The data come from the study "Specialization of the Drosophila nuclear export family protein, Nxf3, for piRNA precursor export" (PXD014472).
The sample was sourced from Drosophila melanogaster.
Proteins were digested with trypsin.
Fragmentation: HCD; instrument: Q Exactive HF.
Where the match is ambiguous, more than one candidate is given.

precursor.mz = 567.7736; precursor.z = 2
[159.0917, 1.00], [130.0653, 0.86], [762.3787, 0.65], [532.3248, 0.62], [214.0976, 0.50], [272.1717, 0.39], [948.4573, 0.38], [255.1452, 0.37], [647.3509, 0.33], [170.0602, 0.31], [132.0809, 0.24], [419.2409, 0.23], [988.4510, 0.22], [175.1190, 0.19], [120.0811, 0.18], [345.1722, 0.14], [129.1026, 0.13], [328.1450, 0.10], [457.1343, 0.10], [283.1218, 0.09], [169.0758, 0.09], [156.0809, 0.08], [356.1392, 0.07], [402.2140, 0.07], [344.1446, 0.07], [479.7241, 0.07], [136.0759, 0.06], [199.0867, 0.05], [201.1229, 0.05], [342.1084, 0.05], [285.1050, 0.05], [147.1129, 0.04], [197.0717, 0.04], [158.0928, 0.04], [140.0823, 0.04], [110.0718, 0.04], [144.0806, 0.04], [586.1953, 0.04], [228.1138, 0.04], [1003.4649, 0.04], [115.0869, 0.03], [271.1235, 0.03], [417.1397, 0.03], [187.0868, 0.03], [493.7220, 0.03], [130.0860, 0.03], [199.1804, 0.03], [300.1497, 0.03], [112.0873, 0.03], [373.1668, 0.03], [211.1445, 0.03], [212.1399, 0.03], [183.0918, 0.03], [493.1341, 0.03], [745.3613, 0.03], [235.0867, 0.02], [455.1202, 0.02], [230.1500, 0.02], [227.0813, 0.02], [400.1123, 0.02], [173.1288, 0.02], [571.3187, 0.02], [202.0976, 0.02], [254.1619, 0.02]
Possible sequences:
1. WWDDLFPR	99%
Modifications: none
Formula: C56H71N13O13
Theoretical neutral mass: 1133.5294 Da
Mass error: +2.8 ppm
Intensity explained: 55%
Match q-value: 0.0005
Organism: Drosophila melanogaster
Measured neutral mass: 1133.533 Da
Assignments:
- 112.09: imm R-NH3
- 120.08: imm F
- 158.09: y1-NH3
- 159.09: imm W
- 175.12: y1
- 254.16: y2-H2O
- 255.15: y2-NH3
- 272.17: y2
- 344.14: int DDL
- 345.17: a2
- 373.17: b2
- 402.21: y3-NH3
- 417.14: int WDD
- 419.24: y3
- 532.32: y4
- 647.35: y5
- 762.38: y6
- 948.46: y7